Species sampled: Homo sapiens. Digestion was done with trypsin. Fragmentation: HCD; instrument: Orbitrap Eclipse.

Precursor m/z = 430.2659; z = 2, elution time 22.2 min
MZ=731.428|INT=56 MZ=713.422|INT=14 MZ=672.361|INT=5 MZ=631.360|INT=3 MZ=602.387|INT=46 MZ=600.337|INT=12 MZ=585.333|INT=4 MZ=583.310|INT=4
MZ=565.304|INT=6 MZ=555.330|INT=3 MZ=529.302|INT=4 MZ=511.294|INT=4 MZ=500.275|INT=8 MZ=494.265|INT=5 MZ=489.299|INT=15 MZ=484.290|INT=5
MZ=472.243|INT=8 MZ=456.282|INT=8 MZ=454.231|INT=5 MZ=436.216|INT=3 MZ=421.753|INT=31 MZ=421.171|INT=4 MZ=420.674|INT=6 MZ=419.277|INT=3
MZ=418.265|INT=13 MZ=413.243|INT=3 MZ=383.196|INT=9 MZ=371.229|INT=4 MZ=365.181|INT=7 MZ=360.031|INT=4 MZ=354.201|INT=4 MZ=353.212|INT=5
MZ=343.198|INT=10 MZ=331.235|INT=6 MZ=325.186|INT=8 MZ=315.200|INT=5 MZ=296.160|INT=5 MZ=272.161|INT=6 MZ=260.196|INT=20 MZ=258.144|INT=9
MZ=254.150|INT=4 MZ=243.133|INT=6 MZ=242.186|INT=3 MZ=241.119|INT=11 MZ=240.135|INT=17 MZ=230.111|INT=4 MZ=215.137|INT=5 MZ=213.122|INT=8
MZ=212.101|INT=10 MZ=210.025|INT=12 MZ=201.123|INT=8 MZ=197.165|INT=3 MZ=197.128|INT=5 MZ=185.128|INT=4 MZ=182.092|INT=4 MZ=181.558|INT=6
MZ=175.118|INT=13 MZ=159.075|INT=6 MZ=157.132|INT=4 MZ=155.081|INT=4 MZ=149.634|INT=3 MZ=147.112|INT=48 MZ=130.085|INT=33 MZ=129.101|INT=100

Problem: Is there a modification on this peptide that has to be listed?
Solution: No, there is none to report.

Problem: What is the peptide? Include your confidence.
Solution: KELASALK - 0.99

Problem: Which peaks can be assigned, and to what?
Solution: 129.10 (y1-H2O+), 731.43 (y7+), 147.11 (y1+), 602.39 (y6+), 130.09 (y1-NH3+), 421.75 (p-NH3++), 260.20 (y2+), 240.14 (b2-H2O+), 489.30 (y5+), 713.42 (b7+), 418.27 (y4+), 600.34 (b6+), 241.12 (b2-NH3+), 343.20 (internal-LASA), 258.14 (b2+), 201.12 (y4-NH3++), 213.12 (b4-NH3++), 272.16 (internal-LAS), 331.24 (y3+), 243.13 (internal-EL), 159.08 (internal-AS), 215.14 (internal-EL-CO), 353.21 (b3-H2O+), 185.13 (internal-LA), 583.31 (b6-NH3+), 254.15 (internal-LAS-H2O), 371.23 (b3+), 529.30 (b5+), 354.20 (b3-NH3+), 157.13 (internal-LA-CO), 511.29 (b5-H2O+), 242.19 (y2-H2O+)

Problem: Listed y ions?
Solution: y1, y2, y3, y4, y5, y6 and y7.

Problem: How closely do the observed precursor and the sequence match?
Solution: -0.3 ppm, based on a calculated m/z of 430.2660.